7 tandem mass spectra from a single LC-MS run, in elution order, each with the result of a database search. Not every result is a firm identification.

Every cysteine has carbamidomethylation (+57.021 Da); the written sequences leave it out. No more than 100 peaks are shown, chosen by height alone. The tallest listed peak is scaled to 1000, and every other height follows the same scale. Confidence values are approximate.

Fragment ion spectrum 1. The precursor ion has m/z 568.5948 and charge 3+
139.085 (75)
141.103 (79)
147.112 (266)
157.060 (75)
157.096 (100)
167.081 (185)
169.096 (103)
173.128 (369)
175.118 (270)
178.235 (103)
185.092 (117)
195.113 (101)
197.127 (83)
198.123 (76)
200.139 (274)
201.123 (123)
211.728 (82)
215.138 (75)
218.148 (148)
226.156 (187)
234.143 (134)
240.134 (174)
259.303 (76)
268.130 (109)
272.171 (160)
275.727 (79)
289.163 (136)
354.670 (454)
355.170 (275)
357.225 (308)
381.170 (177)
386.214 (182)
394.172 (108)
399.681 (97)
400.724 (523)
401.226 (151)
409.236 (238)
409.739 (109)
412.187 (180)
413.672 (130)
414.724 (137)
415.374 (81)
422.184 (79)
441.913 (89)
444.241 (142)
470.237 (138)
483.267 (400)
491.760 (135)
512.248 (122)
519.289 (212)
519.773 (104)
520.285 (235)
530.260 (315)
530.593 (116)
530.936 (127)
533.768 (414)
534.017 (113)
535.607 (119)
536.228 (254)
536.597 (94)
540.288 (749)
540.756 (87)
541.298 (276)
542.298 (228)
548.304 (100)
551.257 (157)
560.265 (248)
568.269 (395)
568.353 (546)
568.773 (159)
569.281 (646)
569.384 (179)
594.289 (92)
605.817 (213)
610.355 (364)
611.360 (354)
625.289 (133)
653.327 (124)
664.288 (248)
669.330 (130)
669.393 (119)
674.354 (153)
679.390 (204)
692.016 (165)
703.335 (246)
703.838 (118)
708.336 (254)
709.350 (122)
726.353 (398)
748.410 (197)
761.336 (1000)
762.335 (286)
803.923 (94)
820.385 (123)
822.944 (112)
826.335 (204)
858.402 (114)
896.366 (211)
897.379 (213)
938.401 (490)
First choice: SIRPPQS(ph)PPQNCSR (prob. 99%)
Calculated mass: 1702.7611 Da | Explained intensity: 21%
Marked peaks: a2 173.128, y1 175.118, b2 201.123, b3 357.225, y6^2 381.170, y3 422.184, b9-17^2 512.248, y4 536.228, y11-98^2 625.289, y5 664.288, b6 679.390, y12-98^2 703.335, y12-98^2 13C 703.838, b7-98 748.410, y6 761.336, y6 13C 762.335, y7 858.402

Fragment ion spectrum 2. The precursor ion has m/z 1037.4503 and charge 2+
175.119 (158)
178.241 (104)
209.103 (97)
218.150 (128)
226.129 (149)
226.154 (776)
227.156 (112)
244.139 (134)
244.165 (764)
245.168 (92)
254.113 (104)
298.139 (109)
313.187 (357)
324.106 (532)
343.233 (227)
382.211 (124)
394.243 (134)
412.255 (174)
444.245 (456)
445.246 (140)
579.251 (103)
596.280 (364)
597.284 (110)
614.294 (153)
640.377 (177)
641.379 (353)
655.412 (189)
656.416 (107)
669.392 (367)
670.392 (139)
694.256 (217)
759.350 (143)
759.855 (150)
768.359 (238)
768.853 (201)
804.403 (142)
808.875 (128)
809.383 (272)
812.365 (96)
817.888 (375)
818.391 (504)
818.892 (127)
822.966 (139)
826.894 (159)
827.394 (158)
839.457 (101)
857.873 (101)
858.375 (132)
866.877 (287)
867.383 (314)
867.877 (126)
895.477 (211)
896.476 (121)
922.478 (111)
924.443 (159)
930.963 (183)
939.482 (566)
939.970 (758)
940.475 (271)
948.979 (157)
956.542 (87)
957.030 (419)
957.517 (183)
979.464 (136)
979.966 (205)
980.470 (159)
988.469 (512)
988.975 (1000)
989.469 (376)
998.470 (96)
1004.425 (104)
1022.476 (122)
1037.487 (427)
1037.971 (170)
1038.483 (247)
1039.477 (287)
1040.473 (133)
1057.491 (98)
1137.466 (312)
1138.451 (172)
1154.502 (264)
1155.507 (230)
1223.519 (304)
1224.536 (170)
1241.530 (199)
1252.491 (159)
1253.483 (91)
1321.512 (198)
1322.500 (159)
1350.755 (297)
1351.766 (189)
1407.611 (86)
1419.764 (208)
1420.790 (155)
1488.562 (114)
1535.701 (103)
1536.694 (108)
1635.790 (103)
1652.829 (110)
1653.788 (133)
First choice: RS(ph)PSADQSLDDS(ph)PSKVPK (prob. 85%)
Calculated mass: 2072.8817 Da | Explained intensity: 29%
Marked peaks: b2-98 226.129, y2-18 226.154, y2-18 13C 227.156, y2 244.165, y2 13C 245.168, int PSK 313.187, b2 324.106, y3 343.233, int PSKV 412.255, b6-98 596.280, b6-98 13C 597.284, y6 655.412, y6 13C 656.416, b6 694.256, y7-18 804.403, y8-98 839.457, b16-98^2 866.877, b16-98^2 13C 867.383, b9-98 924.443, b9-18 1004.425, b10-98 1039.477, b10-98 13C 1040.473, b11-98 1154.502, b11-98 13C 1155.507, b11 1252.491, b12-98 1321.512

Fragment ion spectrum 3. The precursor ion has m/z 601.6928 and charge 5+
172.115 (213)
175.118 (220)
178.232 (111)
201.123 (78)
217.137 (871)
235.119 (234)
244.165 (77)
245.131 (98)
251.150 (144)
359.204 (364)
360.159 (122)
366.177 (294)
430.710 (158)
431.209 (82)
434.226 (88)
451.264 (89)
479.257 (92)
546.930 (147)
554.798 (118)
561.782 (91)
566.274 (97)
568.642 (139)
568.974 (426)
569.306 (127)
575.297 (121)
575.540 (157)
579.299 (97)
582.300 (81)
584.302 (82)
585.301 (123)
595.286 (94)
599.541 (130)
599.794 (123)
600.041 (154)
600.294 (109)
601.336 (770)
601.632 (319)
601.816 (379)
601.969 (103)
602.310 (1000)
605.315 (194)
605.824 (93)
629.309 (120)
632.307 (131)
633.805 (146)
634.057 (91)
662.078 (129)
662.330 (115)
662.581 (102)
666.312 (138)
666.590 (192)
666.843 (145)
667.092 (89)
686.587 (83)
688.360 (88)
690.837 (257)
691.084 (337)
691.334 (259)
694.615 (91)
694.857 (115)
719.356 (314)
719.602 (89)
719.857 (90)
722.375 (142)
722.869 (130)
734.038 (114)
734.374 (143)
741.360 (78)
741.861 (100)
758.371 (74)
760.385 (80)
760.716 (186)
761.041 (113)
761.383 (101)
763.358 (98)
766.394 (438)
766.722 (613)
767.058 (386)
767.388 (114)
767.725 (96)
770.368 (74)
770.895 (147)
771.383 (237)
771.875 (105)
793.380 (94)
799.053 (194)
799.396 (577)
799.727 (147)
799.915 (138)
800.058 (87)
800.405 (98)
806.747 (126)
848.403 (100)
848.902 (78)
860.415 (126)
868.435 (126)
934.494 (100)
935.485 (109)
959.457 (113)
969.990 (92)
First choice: MIDLHPHLNTHGPPHTLQPDRAS(ph)PSR (prob. 98%)
Calculated mass: 3003.4287 Da | Explained intensity: 19%
Marked peaks: y1 175.118, a2 217.137, b2 245.131, y3 359.204, b3 360.159, int DLH 366.177, y8-98^2 434.226, b8^2 479.257, y14^3 546.930, y10-98^2 554.798, y11-98^2 605.315, y13-98^2 722.375, y14-98^2 770.895, b14-18^2 771.875, y21^3 799.053, y15^2 848.403, y15^2 13C 848.902

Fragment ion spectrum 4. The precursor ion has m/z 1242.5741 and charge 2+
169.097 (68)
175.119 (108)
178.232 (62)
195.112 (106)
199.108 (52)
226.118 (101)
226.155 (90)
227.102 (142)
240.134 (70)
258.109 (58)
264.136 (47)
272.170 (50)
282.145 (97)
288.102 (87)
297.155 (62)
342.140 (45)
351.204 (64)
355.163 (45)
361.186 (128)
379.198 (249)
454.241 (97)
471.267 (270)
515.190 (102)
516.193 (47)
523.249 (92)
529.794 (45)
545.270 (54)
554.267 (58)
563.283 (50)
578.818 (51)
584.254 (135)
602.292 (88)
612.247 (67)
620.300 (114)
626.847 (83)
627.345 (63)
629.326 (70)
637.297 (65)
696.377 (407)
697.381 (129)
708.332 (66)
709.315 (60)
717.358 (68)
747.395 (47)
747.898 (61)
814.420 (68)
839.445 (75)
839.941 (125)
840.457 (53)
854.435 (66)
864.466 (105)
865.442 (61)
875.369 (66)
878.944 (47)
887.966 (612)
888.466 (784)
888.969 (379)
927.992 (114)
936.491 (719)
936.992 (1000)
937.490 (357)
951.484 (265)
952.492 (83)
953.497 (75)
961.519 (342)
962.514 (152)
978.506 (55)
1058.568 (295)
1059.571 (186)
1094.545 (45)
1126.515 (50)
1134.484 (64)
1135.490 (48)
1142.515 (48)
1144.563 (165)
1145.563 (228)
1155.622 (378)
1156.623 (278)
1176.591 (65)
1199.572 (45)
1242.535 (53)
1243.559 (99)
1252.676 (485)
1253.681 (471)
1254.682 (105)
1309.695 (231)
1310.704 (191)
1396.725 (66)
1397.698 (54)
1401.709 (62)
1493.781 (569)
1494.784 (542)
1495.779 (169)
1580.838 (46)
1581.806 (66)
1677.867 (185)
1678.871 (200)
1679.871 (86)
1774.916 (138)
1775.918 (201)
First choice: (ac)-MNSGT(ph)PPPSPSGPPPPPAPQPQAR (prob. 70%); else (ac)-MNS(ph)GTPPPSPSGPPPPPAPQPQAR (prob. 25%)
The peaks do not settle the modification site.
Marked peaks (best match): int PA 169.097, y1 175.119, int PP 195.112, int PQ 226.118, int PPS 282.145, b2 288.102, int APQ 297.155, int PPPS 379.198, y4-17 454.241, y4 471.267, b5-98 515.190, b5-98 13C 516.193, int PPSPSG 523.249, int PPPSPS 563.283, b6-98 612.247, y12^2 626.847, y12^2 13C 627.345, y6 696.377, y6 13C 697.381, y15^2 747.395, y15^2 13C 747.898, y17^2 839.445, y17^2 13C 839.941, y8 864.466, y18^2 887.966, y18^2 13C 888.466, y18^2 13C2 888.969, y19^2 936.491, y19^2 13C 936.992, y19^2 13C2 937.490, y9 961.519, y9 13C 962.514, y10 1058.568, y10 13C 1059.571, b12-98 1134.484, b12-98 13C 1135.490, y11 1155.622, y11 13C 1156.623, y12 1252.676, y12 13C 1253.681, y12 13C2 1254.682, y13 1309.695, y13 13C 1310.704, y14 1396.725, y15 1493.781, y15 13C 1494.784, y15 13C2 1495.779, y17 1677.867, y17 13C 1678.871, y17 13C2 1679.871, y18 1774.916, y18 13C 1775.918

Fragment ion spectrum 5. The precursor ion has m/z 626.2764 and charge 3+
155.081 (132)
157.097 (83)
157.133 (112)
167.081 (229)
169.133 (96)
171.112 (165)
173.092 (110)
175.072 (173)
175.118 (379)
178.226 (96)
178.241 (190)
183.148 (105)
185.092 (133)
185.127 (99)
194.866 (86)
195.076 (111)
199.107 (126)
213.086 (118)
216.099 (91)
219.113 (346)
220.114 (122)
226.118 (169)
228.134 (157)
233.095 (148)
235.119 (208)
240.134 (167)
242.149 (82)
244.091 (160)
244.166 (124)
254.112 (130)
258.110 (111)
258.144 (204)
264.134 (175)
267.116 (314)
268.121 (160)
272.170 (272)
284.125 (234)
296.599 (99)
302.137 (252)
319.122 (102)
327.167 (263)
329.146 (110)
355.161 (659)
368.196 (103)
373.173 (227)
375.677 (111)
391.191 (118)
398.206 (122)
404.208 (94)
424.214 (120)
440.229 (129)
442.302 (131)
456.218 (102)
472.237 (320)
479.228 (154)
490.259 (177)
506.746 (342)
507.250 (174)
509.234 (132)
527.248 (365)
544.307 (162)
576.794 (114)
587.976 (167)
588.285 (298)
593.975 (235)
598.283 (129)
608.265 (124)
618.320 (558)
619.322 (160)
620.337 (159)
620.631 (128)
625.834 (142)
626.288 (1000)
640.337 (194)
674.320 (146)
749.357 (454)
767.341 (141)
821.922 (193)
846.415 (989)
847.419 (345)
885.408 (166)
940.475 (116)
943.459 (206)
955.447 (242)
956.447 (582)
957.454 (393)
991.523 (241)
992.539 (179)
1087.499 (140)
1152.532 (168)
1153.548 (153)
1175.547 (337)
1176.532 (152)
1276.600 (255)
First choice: SSSGLATYS(ph)PPMGAVSER (prob. 99%)
Calculated mass: 1875.8074 Da | Explained intensity: 33%
Marked peaks: b2 175.072, y1 175.118, int GAV 228.134, int SGL-18 240.134, int GLA 242.149, b3-18 244.091, int SGL 258.144, b4 319.122, y3 391.191, y9^2 472.237, y4 490.259, y10-98^2 506.746, y10-98^2 13C 507.250, y11-98^2 588.285, y6 618.320, y6 13C 619.322, y13-98^2 674.320, y7 749.357, b8 767.341, y8 846.415, y8 13C 847.419, y9 943.459, y11-98 1175.547, y12-98 1276.600

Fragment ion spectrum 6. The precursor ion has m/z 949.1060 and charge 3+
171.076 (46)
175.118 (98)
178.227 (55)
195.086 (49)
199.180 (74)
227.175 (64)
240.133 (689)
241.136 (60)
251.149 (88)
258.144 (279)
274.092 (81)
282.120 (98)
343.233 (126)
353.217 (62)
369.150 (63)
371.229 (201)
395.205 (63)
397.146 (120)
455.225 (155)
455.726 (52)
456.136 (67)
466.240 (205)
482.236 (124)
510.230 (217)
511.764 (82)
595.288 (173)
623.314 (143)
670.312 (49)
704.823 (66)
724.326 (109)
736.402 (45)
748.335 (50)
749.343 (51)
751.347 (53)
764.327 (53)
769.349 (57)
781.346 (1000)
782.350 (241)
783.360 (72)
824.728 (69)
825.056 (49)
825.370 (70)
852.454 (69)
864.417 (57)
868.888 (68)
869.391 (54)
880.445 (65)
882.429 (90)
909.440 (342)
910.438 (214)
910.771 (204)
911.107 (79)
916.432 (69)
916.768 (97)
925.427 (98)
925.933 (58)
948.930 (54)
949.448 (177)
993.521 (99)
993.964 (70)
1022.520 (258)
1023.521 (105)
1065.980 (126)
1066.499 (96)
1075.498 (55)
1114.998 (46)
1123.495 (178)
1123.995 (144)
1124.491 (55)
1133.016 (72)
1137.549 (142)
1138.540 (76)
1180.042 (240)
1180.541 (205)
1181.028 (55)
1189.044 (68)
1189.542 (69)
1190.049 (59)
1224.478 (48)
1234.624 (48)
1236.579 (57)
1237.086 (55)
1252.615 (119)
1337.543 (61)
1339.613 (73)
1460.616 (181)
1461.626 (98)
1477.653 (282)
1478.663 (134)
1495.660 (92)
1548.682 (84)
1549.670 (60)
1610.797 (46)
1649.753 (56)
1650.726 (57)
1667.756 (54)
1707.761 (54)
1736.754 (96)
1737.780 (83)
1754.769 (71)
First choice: GSIILDSGHLSTASS(ph)SDDLKGEEGSFR (prob. 90%); else GSIILDSGHLSTAS(ph)SSDDLKGEEGSFR (prob. 10%)
The peaks do not settle the modification site.
Calculated mass: 2844.2815 Da | Explained intensity: 55%
Marked peaks (best match): y1 175.118, int GH 195.086, int II-28 199.180, int II 227.175, b3-18 240.133, b3-18 13C 241.136, int HL 251.149, b3 258.144, int SGH 282.120, a4 343.233, b4-18 353.217, b4 371.229, int SGHL 395.205, int DSGH 397.146, y8^2 455.225, y8^2 13C 455.726, y4 466.240, y9^2 511.764, y5 595.288, y12^2 670.312, y13-98^2 704.823, y6 724.326, y14-98^2 748.335, y7-17 764.327, y7 781.346, y7 13C 782.350, a9 852.454, b9 880.445, y8 909.440, y8 13C 910.438, precursor-98^3 916.432, precursor-98^3 13C 916.768, b10 993.521, y9 1022.520, y9 13C 1023.521, y10 1137.549, y23-98^2 1189.044, y23-98^2 13C 1189.542, y23-98^2 13C2 1190.049, b13-18 1234.624, y12 1339.613, y14-98 1495.660, y16-98 1667.756, y17-98 1754.769

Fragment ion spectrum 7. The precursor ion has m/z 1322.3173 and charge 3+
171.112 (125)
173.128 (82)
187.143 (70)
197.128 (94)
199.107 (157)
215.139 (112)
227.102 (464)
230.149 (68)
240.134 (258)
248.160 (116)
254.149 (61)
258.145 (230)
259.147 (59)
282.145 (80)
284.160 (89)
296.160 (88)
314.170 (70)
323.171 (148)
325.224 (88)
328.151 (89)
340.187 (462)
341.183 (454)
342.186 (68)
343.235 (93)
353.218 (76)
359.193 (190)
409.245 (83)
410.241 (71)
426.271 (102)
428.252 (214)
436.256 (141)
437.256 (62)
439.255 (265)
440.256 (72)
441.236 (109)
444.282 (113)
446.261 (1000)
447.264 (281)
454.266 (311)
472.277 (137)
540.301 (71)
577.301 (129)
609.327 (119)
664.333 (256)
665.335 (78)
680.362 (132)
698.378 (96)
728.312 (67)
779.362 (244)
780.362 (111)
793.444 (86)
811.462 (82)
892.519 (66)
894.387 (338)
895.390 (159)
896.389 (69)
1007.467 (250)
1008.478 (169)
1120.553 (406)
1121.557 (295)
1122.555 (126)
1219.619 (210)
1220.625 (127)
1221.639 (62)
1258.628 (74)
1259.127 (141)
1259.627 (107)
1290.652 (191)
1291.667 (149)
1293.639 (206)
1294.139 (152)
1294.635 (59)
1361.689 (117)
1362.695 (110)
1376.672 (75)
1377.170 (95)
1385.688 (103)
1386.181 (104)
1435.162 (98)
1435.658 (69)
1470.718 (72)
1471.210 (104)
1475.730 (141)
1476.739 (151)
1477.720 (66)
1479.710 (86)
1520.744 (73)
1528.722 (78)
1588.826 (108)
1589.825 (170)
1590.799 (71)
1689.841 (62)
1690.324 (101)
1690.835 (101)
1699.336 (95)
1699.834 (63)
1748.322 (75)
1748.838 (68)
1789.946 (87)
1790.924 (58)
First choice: LGSLTPEIVSTPSS(ph)PEEEDKSILNAAVLIDDSMPTTK (prob. 55%); else LGSLTPEIVST(ph)PSSPEEEDKSILNAAVLIDDSMPTTK (prob. 25%); else LGSLTPEIVS(ph)TPSSPEEEDKSILNAAVLIDDSMPTTK (prob. 10%); else LGSLTPEIVSTPS(ph)SPEEEDKSILNAAVLIDDSMPTTK (prob. 10%)
The peaks do not settle the modification site.
Marked peaks (best match): b2 171.112, int LT-28 187.143, int LT-18 197.128, int TP 199.107, int LT 215.139, int PE 227.102, a3 230.149, b3-18 240.134, y2 248.160, b3 258.145, b3 13C 259.147, int TPE 328.151, int PEI 340.187, b4-18 353.218, int GSLT 359.193, y4-18 428.252, int PEIV 439.255, int PEIV 13C 440.256, int LTPE 441.236, a5 444.282, y4 446.261, y4 13C 447.264, b5-18 454.266, b5 472.277, y5 577.301, y6 664.333, y6 13C 665.335, b7-18 680.362, b7 698.378, int PEEEDK 728.312, y7 779.362, y7 13C 780.362, b8-18 793.444, b8 811.462, b9-18 892.519, y8 894.387, y8 13C 895.390, y8 13C2 896.389, y9 1007.467, y9 13C 1008.478, y10 1120.553, y10 13C 1121.557, y10 13C2 1122.555, y11 1219.619, y11 13C 1220.625, y11 13C2 1221.639, y23^2 1258.628, y23^2 13C 1259.127, y23^2 13C2 1259.627, y12 1290.652, y12 13C 1291.667, y13 1361.689, y13 13C 1362.695, b28-18^2 1470.718, b28-18^2 13C 1471.210, y14 1475.730, y14 13C 1476.739, b28^2 1479.710, b15-18 1528.722, y15 1588.826, y15 13C 1589.825

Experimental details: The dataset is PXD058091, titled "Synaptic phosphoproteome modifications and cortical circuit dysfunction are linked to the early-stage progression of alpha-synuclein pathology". organism=Mus musculus. The proteins had been digested by trypsin. Fragmentation by HCD; spectra measured on Orbitrap Fusion Lumos.